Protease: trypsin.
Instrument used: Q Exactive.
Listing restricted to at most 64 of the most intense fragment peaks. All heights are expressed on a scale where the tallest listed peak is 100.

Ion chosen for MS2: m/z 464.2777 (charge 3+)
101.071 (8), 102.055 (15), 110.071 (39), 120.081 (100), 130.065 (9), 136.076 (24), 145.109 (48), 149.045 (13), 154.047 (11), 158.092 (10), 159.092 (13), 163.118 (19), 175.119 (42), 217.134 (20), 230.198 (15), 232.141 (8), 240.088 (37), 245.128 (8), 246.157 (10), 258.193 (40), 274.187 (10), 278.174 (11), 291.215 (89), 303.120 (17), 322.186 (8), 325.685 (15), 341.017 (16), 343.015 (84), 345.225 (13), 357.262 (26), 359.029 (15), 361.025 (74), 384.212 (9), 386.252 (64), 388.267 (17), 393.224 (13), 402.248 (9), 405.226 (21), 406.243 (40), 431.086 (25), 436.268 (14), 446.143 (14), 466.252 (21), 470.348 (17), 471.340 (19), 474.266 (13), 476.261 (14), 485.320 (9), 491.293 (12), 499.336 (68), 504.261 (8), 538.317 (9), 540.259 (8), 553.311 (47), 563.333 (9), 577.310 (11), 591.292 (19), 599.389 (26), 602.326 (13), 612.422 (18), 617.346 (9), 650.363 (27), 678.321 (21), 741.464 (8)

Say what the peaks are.
y1 291.215, y2 406.243, y3 553.311, y4 650.363, y4^2+ 325.685, b1 258.193, b2 386.252, b3 499.336, b4 612.422, b5 741.464, y1-NH3 274.187, a1 230.198, a3 471.340, Q immonium 101.071, E immonium 102.055, F immonium 120.081, whole tag 145.109

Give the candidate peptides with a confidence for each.
* (+144.10)-LQLLEPFDK(+144.10)	very high, 99%

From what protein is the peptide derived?
Aconitate hydratase, mitochondrial (Aco2, Q99KI0), residues 565 to 573.

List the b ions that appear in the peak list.
b1, b2, b3, b4 and b5.

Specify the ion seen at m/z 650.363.
The ion observed at m/z 650.363 is y4. It represents the last 4 residues (PFDK), charge 1+.

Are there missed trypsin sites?
Missed sites: 0.